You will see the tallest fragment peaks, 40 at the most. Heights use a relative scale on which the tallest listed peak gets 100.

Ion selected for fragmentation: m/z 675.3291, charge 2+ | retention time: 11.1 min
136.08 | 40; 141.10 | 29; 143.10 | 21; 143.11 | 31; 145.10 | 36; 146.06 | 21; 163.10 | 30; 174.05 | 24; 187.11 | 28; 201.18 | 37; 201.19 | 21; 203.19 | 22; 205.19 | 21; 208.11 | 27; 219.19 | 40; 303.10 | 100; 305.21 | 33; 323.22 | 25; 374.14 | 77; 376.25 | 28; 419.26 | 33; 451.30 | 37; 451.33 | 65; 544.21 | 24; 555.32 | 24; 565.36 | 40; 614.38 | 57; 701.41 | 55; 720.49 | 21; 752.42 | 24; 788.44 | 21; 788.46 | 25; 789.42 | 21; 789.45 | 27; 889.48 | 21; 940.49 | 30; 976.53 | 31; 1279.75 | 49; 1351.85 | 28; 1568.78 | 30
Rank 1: [+42.0106]-MEASTSSYK[+304.2054] [firm, 99%]
Modified residues: acetylation on the N-terminus and an iTRAQ 8-plex tag on K9; Chemical formula: C50[13C]7H92N13[15N]O21S; Error: -3.8 ppm; Intensity explained: 34%; Bond coverage: 5 of 8; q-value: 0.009; Precursor neutral mass: 1348.644 Da
Peak annotations:
136.08 | 40 Imm-Y; 141.10 | 29 ?; 143.10 | 21 ?; 143.11 | 31 ?; 145.10 | 36 ?; 146.06 | 21 a1; 163.10 | 30 ?; 174.05 | 24 ?; 187.11 | 28 ?; 201.18 | 37 ?; 201.19 | 21 ?; 203.19 | 22 ?; 205.19 | 21 ?; 208.11 | 27 ?; 219.19 | 40 ?; 303.10 | 100 b2; 305.21 | 33 tag ion; 323.22 | 25 ?; 374.14 | 77 b3; 376.25 | 28 ?; 419.26 | 33 ?; 451.30 | 37 ?; 451.33 | 65 ?; 544.21 | 24 b5-H2O; 555.32 | 24 ?; 565.36 | 40 ?; 614.38 | 57 y2; 701.41 | 55 y3; 720.49 | 21 ?; 752.42 | 24 ?; 788.44 | 21 y4; 788.46 | 25 ?; 789.42 | 21 ?; 789.45 | 27 ?; 889.48 | 21 ?; 940.49 | 30 ?; 976.53 | 31 y6; 1279.75 | 49 ?; 1351.85 | 28 ?; 1568.78 | 30 ?

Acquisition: The origin of the sample is Arachis hypogaea. Experimental condition: run type: fraction series; material: shell; extract: high-pH reversed-phase peptide fraction; itraq channels: mixed treatment conditions. Peptides were generated by digestion with trypsin. What were the spectra measured on? TripleTOF 5600.